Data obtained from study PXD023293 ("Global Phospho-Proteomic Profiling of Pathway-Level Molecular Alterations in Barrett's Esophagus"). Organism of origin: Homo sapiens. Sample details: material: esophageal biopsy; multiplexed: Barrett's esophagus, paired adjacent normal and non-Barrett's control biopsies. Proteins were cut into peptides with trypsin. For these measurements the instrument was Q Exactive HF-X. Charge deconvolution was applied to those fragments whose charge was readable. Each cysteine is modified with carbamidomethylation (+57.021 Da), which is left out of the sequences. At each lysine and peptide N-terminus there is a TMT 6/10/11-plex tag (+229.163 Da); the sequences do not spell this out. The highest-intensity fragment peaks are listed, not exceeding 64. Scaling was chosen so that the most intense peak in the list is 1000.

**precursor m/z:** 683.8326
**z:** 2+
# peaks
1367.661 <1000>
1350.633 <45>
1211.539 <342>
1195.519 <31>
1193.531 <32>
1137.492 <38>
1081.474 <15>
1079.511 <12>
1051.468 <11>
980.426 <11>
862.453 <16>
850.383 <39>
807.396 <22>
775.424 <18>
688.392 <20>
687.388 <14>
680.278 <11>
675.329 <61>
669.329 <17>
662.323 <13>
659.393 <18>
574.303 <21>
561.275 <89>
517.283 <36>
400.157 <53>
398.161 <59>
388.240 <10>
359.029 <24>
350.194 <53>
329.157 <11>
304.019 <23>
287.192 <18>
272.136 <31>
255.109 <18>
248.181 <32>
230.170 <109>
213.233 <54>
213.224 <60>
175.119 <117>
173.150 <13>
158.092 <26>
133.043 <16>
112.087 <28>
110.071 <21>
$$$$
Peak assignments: 175.12 [y1] | 230.17 [tag ion] | 850.38 [y8] | 517.28 [b3] | 272.14 [y2-NH3] | 112.09 [immonium R-NH3] | 158.09 [y1-NH3] | 574.30 [b4] | 659.39 [a5] | 287.19 [b1] | 133.04 [immonium C(cam)] | 687.39 [b5] | 680.28 [y6] | 329.16 [y3-NH3] | 388.24 [b2]
Putative peptide: GTEGLSSCGNR (confidence 0.90)
Explained intensity: 19%; Cleavages seen: 6 of 10; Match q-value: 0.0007; Precursor neutral mass: 1365.651 Da